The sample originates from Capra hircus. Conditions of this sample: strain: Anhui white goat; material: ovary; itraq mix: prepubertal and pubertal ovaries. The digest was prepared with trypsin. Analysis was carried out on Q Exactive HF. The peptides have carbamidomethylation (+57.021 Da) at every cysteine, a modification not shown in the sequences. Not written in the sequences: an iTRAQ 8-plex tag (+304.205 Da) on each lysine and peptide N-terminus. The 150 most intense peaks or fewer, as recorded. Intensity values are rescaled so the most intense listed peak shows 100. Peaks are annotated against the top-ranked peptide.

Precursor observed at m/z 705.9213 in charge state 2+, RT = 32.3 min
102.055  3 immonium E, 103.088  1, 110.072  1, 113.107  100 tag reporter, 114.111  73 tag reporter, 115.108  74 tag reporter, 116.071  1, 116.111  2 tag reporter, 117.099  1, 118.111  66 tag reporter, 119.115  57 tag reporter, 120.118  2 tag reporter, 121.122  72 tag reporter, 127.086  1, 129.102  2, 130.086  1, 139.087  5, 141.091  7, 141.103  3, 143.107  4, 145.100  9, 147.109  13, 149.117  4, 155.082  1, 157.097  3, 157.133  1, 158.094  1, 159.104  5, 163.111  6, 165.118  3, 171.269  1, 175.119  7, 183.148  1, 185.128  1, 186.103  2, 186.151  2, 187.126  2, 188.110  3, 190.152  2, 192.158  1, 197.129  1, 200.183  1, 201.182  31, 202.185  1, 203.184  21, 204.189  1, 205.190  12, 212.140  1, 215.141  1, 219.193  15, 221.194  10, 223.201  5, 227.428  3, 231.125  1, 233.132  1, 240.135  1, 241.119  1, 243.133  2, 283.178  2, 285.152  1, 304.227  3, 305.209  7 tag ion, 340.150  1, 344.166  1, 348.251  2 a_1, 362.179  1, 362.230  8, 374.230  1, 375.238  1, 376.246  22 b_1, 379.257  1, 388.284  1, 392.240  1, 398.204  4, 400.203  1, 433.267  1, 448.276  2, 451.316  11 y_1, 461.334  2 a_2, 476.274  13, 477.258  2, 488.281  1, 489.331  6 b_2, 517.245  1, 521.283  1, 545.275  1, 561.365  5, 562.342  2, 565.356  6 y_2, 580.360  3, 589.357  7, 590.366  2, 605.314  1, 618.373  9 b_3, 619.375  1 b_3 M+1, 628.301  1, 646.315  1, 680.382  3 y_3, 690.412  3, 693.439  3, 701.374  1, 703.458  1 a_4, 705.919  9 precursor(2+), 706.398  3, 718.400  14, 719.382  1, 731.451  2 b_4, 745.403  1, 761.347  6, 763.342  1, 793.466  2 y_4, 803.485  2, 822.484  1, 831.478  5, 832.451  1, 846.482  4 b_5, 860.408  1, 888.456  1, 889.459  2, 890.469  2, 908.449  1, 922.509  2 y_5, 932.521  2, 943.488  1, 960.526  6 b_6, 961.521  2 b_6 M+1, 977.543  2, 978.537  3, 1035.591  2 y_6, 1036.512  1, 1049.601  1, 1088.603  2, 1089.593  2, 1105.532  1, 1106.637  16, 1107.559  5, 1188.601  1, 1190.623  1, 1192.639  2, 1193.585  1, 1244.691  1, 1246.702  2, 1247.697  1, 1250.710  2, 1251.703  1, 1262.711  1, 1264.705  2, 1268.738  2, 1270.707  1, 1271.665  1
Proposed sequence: AIEIDNK [95%]
Modifications: only the fixed ones
Molecular formula: C48[13C]14H107N15[15N]2O19
Cleavages seen: 6 of 6
Observed mass: 1409.828 Da
Stretches of unproven order: none